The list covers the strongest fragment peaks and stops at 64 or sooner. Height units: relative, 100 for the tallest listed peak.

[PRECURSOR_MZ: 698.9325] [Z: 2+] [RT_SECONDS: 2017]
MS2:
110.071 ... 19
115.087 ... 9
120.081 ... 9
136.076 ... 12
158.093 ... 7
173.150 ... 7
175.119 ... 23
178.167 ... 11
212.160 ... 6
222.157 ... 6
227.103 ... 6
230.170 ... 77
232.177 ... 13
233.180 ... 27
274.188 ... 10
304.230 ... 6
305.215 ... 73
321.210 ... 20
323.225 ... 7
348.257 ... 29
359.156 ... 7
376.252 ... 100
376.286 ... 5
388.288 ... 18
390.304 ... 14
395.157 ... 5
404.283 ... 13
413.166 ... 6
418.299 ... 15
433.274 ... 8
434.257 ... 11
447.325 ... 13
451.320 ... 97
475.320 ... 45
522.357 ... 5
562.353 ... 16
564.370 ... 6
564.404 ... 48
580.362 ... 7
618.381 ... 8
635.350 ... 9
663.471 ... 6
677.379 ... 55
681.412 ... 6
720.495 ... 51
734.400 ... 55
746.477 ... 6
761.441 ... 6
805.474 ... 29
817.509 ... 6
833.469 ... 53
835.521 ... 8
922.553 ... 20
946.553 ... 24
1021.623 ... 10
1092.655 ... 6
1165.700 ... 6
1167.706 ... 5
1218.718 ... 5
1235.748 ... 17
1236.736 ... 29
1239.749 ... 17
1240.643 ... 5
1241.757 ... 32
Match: (tmtpro)-AVSDGVIK(tmtpro)
How sure: 99%
Runners-up: none found
PTMs: a TMTpro tag on the N-terminus and a TMTpro tag on K8
Monoisotopic mass: 1395.8583 Da
Bonds covered: 7 of 7
Organism: Homo sapiens
Neutral mass: 1395.850 Da
Stretches of unproven order: none
Fragment ions: 451.320: y1; 564.404: y2; 663.471: y3; 720.495: y4; 835.521: y5; 922.553: y6; 1021.623: y7; 376.252: b1; 475.320: b2; 562.353: b3; 677.379: b4; 734.400: b5; 833.469: b6; 946.553: b7; 817.509: y5-18; 348.257: a1; 447.325: a2; 805.474: a6; 359.156: int(VSDG); 305.215: tag ion

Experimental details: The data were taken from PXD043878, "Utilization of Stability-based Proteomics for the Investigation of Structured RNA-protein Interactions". Species sampled: Homo sapiens. Sample conditions: strain: LNCaP; material: nuclear lysate. Proteolysis was carried out with trypsin. Fragmentation: HCD; instrument: Orbitrap Exploris 480.